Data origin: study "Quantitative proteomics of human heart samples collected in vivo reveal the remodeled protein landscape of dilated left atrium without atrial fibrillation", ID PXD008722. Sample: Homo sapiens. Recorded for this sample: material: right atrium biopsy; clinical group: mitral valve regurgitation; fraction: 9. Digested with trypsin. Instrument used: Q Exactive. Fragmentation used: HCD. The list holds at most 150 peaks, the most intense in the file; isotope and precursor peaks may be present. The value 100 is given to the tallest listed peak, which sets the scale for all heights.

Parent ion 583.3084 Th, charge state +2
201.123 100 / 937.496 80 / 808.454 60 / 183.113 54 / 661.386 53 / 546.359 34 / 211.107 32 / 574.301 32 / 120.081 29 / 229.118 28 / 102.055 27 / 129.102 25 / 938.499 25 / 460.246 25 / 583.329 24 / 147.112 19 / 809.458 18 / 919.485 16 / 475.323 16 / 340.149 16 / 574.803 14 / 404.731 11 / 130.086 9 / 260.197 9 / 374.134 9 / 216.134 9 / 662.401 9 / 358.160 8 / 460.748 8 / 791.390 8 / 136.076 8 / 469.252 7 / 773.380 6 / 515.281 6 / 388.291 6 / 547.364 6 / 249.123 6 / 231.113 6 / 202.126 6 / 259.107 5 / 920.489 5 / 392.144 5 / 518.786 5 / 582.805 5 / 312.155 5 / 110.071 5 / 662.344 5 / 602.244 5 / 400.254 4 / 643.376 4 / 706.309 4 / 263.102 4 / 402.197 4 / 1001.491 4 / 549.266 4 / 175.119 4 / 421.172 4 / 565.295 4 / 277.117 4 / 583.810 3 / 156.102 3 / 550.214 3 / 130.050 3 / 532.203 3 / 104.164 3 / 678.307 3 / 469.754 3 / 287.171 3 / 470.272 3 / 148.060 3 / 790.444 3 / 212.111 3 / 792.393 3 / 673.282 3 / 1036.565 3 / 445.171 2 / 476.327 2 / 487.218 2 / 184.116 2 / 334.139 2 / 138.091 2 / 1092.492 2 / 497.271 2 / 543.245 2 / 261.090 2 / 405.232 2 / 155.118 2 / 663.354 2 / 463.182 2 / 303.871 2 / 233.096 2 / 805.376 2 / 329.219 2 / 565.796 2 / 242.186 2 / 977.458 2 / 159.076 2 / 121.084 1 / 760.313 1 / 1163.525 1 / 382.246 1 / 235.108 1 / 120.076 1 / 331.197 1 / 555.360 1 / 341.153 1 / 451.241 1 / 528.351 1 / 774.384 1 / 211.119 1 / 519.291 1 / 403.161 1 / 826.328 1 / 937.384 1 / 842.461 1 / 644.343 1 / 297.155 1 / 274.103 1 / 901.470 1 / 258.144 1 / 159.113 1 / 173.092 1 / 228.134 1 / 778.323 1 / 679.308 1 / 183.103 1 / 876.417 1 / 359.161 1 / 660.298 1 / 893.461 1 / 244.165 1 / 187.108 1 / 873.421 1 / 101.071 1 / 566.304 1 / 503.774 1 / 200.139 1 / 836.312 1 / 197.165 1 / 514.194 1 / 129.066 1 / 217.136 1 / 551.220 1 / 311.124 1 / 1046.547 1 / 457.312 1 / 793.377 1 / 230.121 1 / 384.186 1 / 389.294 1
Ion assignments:
147.11	y1
260.20	y2
388.29	y3
475.32	y4
546.36	y5
661.39	y6
331.20	y6²⁺
808.45	y7
404.73	y7²⁺
937.50	y8
469.25	y8²⁺
1036.57	y9
518.79	y9²⁺
229.12	b2
358.16	b3
778.32	b7
129.10	y1-H2O
130.09	y1-NH3
242.19	y2-H2O
457.31	y4-H2O
528.35	y5-H2O
643.38	y6-H2O
790.44	y7-H2O
919.49	y8-H2O
460.25	y8-H2O²⁺
211.11	b2-H2O
340.15	b3-H2O
487.22	b4-H2O
602.24	b5-H2O
673.28	b6-H2O
760.31	b7-H2O
1001.49	b9-H2O
102.06	a1
201.12	a2
574.30	prec-H2O²⁺
159.08	internal-AS
216.13	internal-SK
235.11	internal-FD-CO
249.12	internal-EF-CO
259.11	internal-EF-H2O
263.10	internal-FD
274.10	internal-DAS
277.12	internal-EF
287.17	internal-ASK
329.22	internal-SKI
334.14	internal-FDA
374.13	internal-EFD-H2O
392.14	internal-EFD
400.25	internal-ASKI
402.20	internal-DASK
421.17	internal-FDAS
463.18	internal-EFDA
120.08	imm. F
121.08	imm. F iso1
202.13	a2 iso1
212.11	b2-H2O iso1
217.14	internal-SK iso1
230.12	b2 iso1
341.15	b3-H2O iso1
359.16	b3 iso1
389.29	y3 iso1
405.23	y7²⁺ iso1
460.75	y8-H2O²⁺ iso1
469.75	y8²⁺ iso1
476.33	y4 iso1
519.29	y9²⁺ iso1
547.36	y5 iso1
574.80	prec-H2O²⁺ iso1
809.46	y7 iso1
920.49	y8-H2O iso1
938.50	y8 iso1
Assignment: EVEFDASKIK
Estimated probability: 0.99
Modified residues: none
Precursor error: -0.3 ppm
Bonds covered: 9 of 9
Protein: Myosin light chain 3 (MYL3, P08590)
Position in protein: 34-43
Organism: Homo sapiens
Precursor neutral mass: 1164.602 Da